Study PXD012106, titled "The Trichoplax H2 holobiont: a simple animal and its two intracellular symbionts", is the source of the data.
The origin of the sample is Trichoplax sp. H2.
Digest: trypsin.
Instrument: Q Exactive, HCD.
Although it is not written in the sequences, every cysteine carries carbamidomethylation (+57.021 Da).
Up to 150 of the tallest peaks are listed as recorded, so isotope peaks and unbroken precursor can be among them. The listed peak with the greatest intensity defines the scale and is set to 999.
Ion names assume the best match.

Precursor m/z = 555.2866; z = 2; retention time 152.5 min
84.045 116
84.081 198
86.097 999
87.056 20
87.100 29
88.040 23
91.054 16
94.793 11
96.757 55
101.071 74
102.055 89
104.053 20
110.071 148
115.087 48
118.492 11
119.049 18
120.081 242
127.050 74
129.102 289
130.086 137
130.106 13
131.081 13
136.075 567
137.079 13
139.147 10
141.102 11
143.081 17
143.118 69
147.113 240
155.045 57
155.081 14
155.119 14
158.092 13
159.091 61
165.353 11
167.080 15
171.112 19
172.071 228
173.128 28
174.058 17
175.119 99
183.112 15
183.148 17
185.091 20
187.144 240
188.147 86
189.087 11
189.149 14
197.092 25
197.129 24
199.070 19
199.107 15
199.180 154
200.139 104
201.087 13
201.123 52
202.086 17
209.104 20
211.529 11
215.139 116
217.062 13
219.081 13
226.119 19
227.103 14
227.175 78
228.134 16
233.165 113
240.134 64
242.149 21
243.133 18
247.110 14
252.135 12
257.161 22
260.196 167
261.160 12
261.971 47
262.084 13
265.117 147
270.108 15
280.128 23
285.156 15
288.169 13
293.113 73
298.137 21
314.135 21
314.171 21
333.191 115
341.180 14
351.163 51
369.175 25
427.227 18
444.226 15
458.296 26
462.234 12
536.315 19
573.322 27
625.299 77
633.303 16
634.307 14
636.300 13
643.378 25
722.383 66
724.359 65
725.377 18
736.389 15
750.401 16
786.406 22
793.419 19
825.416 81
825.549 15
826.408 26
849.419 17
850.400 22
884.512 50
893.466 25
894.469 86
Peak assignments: 147.113 (y1+), 333.191 (y2+), 462.234 (y3+), 625.299 (y4+), 724.359 (y5+), 825.416 (y6+), 172.071 (b2+), 285.156 (b3+), 129.102 (y1-H2O+), 130.086 (y1-NH3+), 444.226 (y3-H2O+), 155.045 (b2-NH3+), 369.175 (b4-NH3+), 257.161 (a3+), 84.045 (immonium E-H2O), 84.081 (immonium K-NH3), 86.097 (immonium L/I), 87.056 (immonium N), 102.055 (immonium E), 136.075 (immonium Y), 159.091 (immonium W), 87.100 (immonium L/I isotope), 130.106 (y1-H2O+ isotope), 137.079 (immonium Y isotope)
First choice: GNITVYEWK
Posterior probability: 99%
Close rivals: none
Modified residues: none | Chemical formula: C52H76N12O15 | Calculated monoisotopic mass: 1108.5553 Da | Matched intensity: 49% | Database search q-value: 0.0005